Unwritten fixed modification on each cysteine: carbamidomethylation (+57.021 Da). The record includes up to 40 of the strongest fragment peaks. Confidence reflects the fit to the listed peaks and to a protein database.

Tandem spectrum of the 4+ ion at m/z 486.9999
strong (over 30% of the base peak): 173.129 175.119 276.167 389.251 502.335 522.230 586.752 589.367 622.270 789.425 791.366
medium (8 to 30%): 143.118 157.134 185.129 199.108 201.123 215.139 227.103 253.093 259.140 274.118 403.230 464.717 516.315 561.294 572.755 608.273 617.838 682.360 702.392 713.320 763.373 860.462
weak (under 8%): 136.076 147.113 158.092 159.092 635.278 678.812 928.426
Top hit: GREYEGVHDEAISLLTR
Estimated confidence: 99%
PTMs: none
Chemical formula: C83H133N25O29
Calculated mass: 1943.9701 Da
Error: +0.2 ppm
Bond coverage: 11 of 16
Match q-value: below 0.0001
Protein: Phosphoserine aminotransferase (serC, Q1D2L9)
Protein positions: 42-58
Taxon: Myxococcus xanthus
Observed mass: 1943.970 Da
Order not fixed by the main ion series: G1-E5, G6-V7
Identified fragments: 175.119 = y1 | 276.167 = y2 | 389.251 = y3 | 502.335 = y4 | 589.367 = y5 | 635.278 = b5 | 791.366 = b7 | 928.426 = b8 | 464.717 = b8^2 | 522.230 = b9^2 | 586.752 = b10^2 | 622.270 = b11^2 | 678.812 = b12^2 | 158.092 = y1-17 | 259.140 = y2-17 | 713.320 = b13-18^2 | 763.373 = a7 | 173.129 = IS-28 internal | 201.123 = IS internal | 215.139 = LT internal | 253.093 = HD internal | 136.076 = immonium Y
Another precursor seems to contribute: LASWLVER/2 at m/z 487.28, with 185.129 = b2 | 403.230 = y3 | 516.315 = y4 | 702.392 = y5 | 789.425 = y6 | 860.462 = y7

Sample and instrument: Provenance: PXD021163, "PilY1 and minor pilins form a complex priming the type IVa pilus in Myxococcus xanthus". organism=Myxococcus xanthus DK 1622. Protease used: trypsin. The mass spectrometer was Q Exactive.